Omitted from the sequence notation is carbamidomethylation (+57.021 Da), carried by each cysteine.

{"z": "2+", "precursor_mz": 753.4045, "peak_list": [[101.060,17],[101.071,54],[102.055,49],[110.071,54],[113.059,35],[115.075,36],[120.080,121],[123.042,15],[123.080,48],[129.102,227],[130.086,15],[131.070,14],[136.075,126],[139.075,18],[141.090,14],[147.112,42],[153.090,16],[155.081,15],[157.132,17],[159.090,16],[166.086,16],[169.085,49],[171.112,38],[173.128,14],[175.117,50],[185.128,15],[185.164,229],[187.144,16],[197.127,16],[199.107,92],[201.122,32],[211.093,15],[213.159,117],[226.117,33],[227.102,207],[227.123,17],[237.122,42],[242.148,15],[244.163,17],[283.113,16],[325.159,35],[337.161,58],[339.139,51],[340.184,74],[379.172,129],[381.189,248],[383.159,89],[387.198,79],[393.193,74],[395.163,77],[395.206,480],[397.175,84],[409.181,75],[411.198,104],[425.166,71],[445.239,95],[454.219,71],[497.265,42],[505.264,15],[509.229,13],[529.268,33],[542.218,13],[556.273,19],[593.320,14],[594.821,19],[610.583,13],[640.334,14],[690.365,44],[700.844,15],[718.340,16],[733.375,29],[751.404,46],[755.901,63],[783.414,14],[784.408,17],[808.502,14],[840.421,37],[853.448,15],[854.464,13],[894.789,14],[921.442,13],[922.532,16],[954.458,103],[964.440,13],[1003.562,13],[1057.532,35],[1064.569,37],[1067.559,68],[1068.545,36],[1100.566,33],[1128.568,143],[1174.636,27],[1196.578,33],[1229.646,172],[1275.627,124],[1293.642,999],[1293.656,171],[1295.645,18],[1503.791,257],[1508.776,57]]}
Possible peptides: {"VIPELNGKLTGM(ox)AF": "probable, 90%"}
Mods: oxidation on M12
Monoisotopic mass: 1504.7960 Da
Peptide ends: one end was not made by the enzyme
Residues the ladder does not order: V1-I2, K8-L9, T10-M12
Annotation:
* 102.055 = immonium E
* 120.080 = immonium F
* 166.086 = y1
* 185.164 = a2
* 213.159 = b2
* 237.122 = y2
* 542.218 = y5
* 783.414 = y7
* 840.421 = y8
* 954.458 = y9
* 1067.559 = y10
* 1196.578 = y11
* 1229.646 = y12-CH4SO
* 1275.627 = y12-H2O
* 1293.656 = y12

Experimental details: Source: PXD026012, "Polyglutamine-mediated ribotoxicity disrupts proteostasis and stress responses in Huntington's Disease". Organisms in this study: Homo sapiens and Mus musculus. Recorded for this sample: method: HCD, Orbitrap MS/MS peak list (MaxQuant). The protein sample was treated with trypsin for digestion. The peak lists were processed by MaxQuant, which moves fragments of known charge to their 1+ m/z.